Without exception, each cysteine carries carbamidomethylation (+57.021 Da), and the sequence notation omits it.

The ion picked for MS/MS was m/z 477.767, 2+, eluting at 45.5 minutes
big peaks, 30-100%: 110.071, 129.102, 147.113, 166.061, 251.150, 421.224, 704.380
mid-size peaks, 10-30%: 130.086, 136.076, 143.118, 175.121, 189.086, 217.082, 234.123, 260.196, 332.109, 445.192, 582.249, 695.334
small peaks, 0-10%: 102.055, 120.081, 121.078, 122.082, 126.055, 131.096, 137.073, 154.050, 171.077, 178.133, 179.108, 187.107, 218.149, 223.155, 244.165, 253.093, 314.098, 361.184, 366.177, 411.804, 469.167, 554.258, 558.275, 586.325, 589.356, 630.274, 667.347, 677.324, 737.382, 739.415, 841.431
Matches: {"IHDSEILK": 0.99}
PTMs: none
Formula: C42H71N11O14
Bond coverage: 6 of 7
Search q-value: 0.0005
Annotation:
* 102.055 = E immonium
* 110.071 = H immonium
* 129.102 = y1-H2O
* 130.086 = y1-NH3
* 147.113 = y1
* 189.086 = int(SE-CO)
* 217.082 = int(SE)
* 223.155 = a2
* 251.150 = b2
* 253.093 = int(HD)
* 260.196 = y2
* 314.098 = int(DSE-H2O)
* 332.109 = int(DSE)
* 366.177 = b3
* 421.224 = y7(2+)
* 445.192 = int(DSEI)
* 469.167 = int(HDSE)
* 554.258 = a5
* 582.249 = b5
* 589.356 = y5
* 677.324 = b6-H2O
* 695.334 = b6
* 704.380 = y6
* 841.431 = y7

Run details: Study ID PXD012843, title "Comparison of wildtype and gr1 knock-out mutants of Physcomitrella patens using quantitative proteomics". Sampled organism(s): Physcomitrium patens. Sample details: material: protonema; treatment: low light; mixed genotypes: wild type background (plastid roGFP2 sensor line) and gr1 knockout. Digestion enzyme: trypsin. Mass spectrometer Q Exactive, fragmentation HCD.